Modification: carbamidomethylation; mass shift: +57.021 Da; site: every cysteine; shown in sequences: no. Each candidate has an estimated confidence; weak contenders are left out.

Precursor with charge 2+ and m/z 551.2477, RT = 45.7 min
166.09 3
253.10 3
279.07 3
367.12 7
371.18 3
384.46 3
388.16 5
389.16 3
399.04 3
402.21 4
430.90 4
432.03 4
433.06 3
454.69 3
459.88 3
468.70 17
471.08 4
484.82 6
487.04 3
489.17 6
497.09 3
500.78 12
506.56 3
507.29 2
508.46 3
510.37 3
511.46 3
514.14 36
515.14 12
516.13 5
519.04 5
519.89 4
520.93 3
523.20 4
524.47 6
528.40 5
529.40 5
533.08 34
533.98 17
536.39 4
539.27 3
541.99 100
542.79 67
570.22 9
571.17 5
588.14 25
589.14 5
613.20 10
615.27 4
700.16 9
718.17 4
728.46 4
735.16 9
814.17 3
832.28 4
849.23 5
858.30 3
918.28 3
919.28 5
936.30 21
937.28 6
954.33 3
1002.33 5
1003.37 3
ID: VTSNSVM[Oxidation]NSF 0.99
Chemical formula: C45H72N12O18S
Calculated mass: 1100.4808 Da
Precursor mass error: +0.0 ppm
Backbone bonds with an ion: 8 of 9
Protein: Cytochrome bo(3) ubiquinol oxidase subunit 2 (cyoA, P0ABJ1)
Observed mass: 1100.481 Da
Order not fixed by the main ion series: T2-S3
Peak annotations: y1 166.09, y2 253.10, y3 367.12, b4 402.21, b5-H2O 471.08, b5 489.17, y4-NH3 497.09, y4 514.14, y4 13C 515.14, precursor-H2O++ 541.99, b6-H2O 570.22, b6 588.14, b6 13C 589.14, y5 613.20, y6 700.16, b7-NH3 718.17, b7 735.16, y7 814.17, b8-NH3 832.28, b8 849.23, b9-H2O 918.28, b9-NH3 919.28, b9 936.30, b9 13C 937.28, y9 1002.33, y9 13C 1003.37

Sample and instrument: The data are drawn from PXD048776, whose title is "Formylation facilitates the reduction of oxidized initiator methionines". Biological source: Escherichia coli. The study asks how formylation or acetylation of initiator methionines affects their oxidation and their enzymatic reduction by methionine sulfoxide reductases. These two runs appear to be in vitro assays of a formylated MobB N-terminal substrate reduced by MsrA or by MsrB. Sample conditions: method: C18 nanoLC, Orbitrap Fusion Lumos, positive mode, DDA CID. Cleaved with trypsin. The spectra were recorded with CID fragmentation. Fragment masses are of low resolution, good to about 0.5 m/z.